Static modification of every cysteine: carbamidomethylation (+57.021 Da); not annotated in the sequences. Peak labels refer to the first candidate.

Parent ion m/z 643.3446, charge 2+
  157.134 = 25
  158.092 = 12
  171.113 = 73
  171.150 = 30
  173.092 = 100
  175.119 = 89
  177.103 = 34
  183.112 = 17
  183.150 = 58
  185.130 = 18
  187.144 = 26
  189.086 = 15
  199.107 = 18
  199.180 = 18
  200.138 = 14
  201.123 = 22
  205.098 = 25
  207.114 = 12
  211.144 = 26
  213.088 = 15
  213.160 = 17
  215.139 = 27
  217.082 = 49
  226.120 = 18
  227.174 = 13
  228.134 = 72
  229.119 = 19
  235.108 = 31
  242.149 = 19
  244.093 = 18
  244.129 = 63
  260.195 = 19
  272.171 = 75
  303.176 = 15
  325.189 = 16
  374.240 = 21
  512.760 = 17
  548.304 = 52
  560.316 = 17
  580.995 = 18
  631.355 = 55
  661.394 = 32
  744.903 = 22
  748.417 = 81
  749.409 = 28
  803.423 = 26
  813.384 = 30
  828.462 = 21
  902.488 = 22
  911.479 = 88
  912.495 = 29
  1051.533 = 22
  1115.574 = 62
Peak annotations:
260.195: y2
374.240: y4
548.304: y6
661.394: y7
748.417: y8
911.479: y9
1115.574: y11
171.113: b2
228.134: b3
200.138: a3
Best hit: GIGFYSLSSGGIK
P(correct): 0.99
Also possible: none found
Calculated monoisotopic mass: 1284.6714 Da | Precursor mass error: +2.5 ppm | Cleavages seen: 8 of 12 | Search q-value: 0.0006 | Measured neutral mass: 1284.675 Da | Residues whose order the peaks leave open: G1-I2, I12-K13

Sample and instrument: Log-phase biomass pooled from duplicate cultures; SDS/HEPES lysis, DTT/iodoacetamide, magnetic bead (SP3-like) cleanup, overnight trypsin digestion; reverse-phase LC-MS/MS on a Q Exactive, technical triplicate injections, spectral counting. The sample: organism: Thalassiosira pseudonana; strain: CCMP1335; material: whole cells; treatment: cobalt added (no zinc); time: log phase; medium: EDTA-buffered trace metal seawater medium. Proteins were digested with trypsin. Note that the instrument was Q Exactive.